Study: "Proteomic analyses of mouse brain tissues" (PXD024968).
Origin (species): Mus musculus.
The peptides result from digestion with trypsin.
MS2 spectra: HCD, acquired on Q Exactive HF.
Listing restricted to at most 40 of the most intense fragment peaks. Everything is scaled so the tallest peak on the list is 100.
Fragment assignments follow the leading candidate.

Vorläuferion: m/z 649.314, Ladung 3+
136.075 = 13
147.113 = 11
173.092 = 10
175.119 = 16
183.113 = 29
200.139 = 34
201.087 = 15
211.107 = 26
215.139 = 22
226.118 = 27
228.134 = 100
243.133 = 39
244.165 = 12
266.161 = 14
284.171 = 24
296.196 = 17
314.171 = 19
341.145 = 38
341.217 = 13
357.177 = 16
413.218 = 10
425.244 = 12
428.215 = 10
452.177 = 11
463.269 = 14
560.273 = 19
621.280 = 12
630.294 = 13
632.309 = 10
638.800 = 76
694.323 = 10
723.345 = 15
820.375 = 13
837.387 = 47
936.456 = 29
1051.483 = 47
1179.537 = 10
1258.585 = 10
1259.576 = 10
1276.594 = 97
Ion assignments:
immonium Y: 136.075
y1: 147.113
internal EA-CO: 173.092
a2: 200.139
internal EA: 201.087
b2-NH3: 211.107
internal LE-CO: 215.139
internal PQ: 226.118
b2: 228.134
internal LE: 243.133
y2-H2O: 266.161
y2: 284.171
internal LEA: 314.171
internal PQD: 341.145
b3: 341.217
internal NLE: 357.177
internal NLEA: 428.215
y10-NH3^2: 630.294
y10^2: 638.800
y11-H2O^2: 694.323
y5: 723.345
y6: 837.387
y7: 936.456
y8: 1051.483
y9: 1179.537
y10-H2O: 1258.585
y10-NH3: 1259.576
y10: 1276.594
Top candidate: INLEAEPQDVNYFEHK
Reliability: confident
Could also be: n/a
PTMs: none
Formula: C87H128N22O29
Monoisotopic mass: 1944.9218 Da
Share of listed intensity explained: 82%
Bond coverage: 10 of 15
Measured neutral mass: 1944.920 Da